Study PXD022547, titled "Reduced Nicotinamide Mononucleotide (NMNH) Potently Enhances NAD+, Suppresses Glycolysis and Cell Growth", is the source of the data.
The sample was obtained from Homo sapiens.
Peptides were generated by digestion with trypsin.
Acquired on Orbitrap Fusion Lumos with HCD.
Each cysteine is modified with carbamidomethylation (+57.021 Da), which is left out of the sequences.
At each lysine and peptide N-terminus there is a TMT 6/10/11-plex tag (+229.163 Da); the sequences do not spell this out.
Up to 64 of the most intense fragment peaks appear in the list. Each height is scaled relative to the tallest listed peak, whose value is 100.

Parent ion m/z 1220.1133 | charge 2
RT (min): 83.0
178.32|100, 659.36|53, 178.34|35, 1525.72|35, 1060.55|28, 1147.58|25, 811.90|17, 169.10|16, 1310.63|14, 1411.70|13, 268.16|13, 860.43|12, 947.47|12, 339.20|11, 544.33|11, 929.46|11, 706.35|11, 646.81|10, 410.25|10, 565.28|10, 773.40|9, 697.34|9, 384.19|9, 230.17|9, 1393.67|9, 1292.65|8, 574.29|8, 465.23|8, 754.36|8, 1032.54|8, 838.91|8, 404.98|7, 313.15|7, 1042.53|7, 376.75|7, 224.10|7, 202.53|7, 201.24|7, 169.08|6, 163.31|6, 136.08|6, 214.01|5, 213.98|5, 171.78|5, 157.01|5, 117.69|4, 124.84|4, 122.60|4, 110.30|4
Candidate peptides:
  VSAGN[+0.9840]GGSSLSYTNPAVAATSANL - probable
Elemental formula: C100[13C]4H168N27[15N]O39
Calculated mass: 2438.2128 Da
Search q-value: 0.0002
Measured neutral mass: 2438.212 Da
Order not shown by the fragments: V1-G4, P15-L24
Ion assignments: 136.08 (imm(Y)), 230.17 (intact tag), 268.16 (int PAV), 313.15 (int TNP), 339.20 (int PAVA), 544.33 (b(4)), 659.36 (b(5)), 773.40 (b(7)), 860.43 (b(8)), 929.46 (b(9)-H2O), 947.47 (b(9)), 1042.53 (b(10)-H2O), 1060.55 (b(10)), 1147.58 (b(11)), 1292.65 (y(13)), 1310.63 (b(12)), 1393.67 (b(13)-H2O), 1411.70 (b(13)), 1525.72 (b(14))